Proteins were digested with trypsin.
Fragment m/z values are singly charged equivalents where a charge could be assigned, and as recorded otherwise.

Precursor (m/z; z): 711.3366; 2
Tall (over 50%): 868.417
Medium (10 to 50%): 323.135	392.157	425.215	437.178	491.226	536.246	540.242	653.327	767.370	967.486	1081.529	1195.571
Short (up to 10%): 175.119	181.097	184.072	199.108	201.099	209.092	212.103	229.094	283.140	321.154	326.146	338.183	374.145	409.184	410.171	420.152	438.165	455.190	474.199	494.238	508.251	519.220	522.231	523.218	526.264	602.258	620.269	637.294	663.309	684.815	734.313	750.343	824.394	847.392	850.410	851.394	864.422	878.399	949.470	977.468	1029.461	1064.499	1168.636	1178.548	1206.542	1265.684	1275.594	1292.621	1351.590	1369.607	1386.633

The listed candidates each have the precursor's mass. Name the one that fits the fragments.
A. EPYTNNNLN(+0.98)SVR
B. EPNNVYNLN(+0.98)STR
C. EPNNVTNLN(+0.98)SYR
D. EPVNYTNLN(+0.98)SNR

Option C, EPNNVTNLN(+0.98)SYR. Counting the matched b and y ions gives 3 for A, 7 for B, 12 for C and 4 for D.

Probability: 99%
Identified fragments: {"y7": 868.417, "y3": 425.215, "y4": 540.242, "y6": 767.370, "y8": 967.486, "b5-H2O": 536.246, "y5": 653.327, "y9": 1081.529, "y10": 1195.571, "b3-H2O": 323.135, "b4-H2O": 437.178, "y7-NH3": 851.394, "int. NN": 229.094, "b2-H2O": 209.092, "b4-NH3": 438.165, "y10-NH3": 1178.548, "y2": 338.183, "y1": 175.119, "y8-H2O": 949.470, "y6-NH3": 750.343, "y4-NH3": 523.218, "y9-NH3": 1064.499, "y11": 1292.621, "int. NN-CO": 201.099, "a2": 199.108, "y7-H2O": 850.410, "int. PNN": 326.146, "b8-H2O": 864.422, "y11-NH3": 1275.594, "b6-H2O": 637.294, "int. PNNVT": 526.264, "y2-NH3": 321.154, "b4": 455.190, "y4-H2O": 522.231, "int. PN": 212.103}